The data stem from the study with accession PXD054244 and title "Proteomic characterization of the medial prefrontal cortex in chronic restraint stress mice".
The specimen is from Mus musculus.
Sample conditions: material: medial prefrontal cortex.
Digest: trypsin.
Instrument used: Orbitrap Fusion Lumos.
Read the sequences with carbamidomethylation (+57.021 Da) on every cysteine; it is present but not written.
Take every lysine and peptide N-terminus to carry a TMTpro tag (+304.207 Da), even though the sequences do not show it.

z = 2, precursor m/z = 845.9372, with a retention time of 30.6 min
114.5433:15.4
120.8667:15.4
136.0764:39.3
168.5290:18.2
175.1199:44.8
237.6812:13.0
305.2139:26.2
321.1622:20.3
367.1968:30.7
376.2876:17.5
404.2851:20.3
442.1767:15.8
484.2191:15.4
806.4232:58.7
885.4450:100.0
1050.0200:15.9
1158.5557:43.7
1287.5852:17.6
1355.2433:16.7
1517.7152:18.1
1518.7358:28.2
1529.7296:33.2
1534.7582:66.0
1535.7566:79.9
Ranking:
- VEGSEPSVTYYR [90%]
Modifications: only the fixed ones; Calculated monoisotopic mass: 1689.8535 Da; Precursor mass error: +3.8 ppm; Cleavages seen: 4 of 11; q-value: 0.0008; Protein: Cytochrome b5 type B (Cyb5b, Q9CQX2); Position in protein: 13-24; Protein's organism: Mus musculus; Neutral mass: 1689.860 Da; Order not shown by the fragments: G3-E5, P6-Y11
Ion assignments: {"Y immonium": 136.0764, "y1": 175.1199, "tag ion": 305.2139, "a1": 376.2876, "b1": 404.2851, "y3-NH3": 484.2191, "b5": 806.4232, "y7": 885.4450, "y10": 1158.5557, "y11": 1287.5852}